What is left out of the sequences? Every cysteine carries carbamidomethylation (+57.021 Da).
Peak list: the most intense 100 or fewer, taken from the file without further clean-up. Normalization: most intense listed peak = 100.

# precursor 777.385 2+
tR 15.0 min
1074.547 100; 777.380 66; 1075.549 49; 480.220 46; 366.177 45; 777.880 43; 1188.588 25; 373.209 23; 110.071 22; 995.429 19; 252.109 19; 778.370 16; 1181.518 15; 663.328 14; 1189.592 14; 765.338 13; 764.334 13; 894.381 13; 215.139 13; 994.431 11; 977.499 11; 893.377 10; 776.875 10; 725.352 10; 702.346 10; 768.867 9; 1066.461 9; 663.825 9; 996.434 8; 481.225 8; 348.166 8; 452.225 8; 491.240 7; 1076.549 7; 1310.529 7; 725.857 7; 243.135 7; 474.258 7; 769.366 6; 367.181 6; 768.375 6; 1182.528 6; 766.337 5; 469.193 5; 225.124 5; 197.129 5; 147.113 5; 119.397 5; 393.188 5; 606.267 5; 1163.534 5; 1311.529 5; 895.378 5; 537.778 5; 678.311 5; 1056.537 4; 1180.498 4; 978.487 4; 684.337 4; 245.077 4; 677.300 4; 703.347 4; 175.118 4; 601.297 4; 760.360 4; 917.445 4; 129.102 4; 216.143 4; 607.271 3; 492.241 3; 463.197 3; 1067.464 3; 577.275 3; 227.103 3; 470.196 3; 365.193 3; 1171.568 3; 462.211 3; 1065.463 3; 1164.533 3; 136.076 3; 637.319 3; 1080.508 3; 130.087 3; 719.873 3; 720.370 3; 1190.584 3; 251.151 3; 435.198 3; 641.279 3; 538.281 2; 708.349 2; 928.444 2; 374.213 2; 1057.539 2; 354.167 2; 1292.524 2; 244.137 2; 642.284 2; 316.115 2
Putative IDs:
* DLHNPPTAAYTPEK, confident
PTMs: none
Formula: C69H104N18O23
Calculated mass: 1552.7522 Da
Intensity explained: 66%
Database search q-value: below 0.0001
Residues the ladder does not order: P6-A8, P12-E13
Peak identities:
110.071,Imm-H
129.102,y1-18
130.087,y1-17
136.076,Imm-Y
147.113,y1
227.103,int. PE
251.151,int. LH
252.109,int. HN
348.166,b3-18
365.193,int. LHN
366.177,b3
367.181,b3 isotope
373.209,y3
374.213,y3 isotope
452.225,a4
462.211,b4-18
463.197,b4-17
474.258,y4
480.220,b4
481.225,b4 isotope
537.778,y10^2
538.281,y10^2 isotope
577.275,b5
601.297,int. PPTAAY
637.319,y5
663.328,y12^2
663.825,y12^2 isotope
708.349,y6
719.873,y13^2
720.370,y13^2 isotope
768.375,parent-18^2
768.867,parent-17^2
769.366,parent-17^2 isotope
777.380,parent^2
777.880,parent^2 isotope
917.445,b9
977.499,y9
1056.537,y10-18
1057.539,y10-18 isotope
1074.547,y10
1075.549,y10 isotope
1076.549,y10 2nd isotope
1080.508,b10
1163.534,b11-18
1164.533,b11-18 isotope
1171.568,y11-17
1188.588,y11
1189.592,y11 isotope
Probable second peptide in the scan: ELEDATESADAMNR (2+, m/z 776.33): y1 175.118, b2 243.135, y4 491.240, y5 606.267, y6 677.300, y7 764.334, y8 893.377, y9 994.431, y10 1065.463, y11 1180.498

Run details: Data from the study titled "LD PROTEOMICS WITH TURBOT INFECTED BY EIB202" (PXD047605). The sample was sourced from Scophthalmus maximus. The sample: material: liver lipid droplets; time: 48 hours post-injection; treatment: PBS injection (control). Cleavage enzyme: trypsin. Instrument: Q Exactive HF (fragmentation by HCD).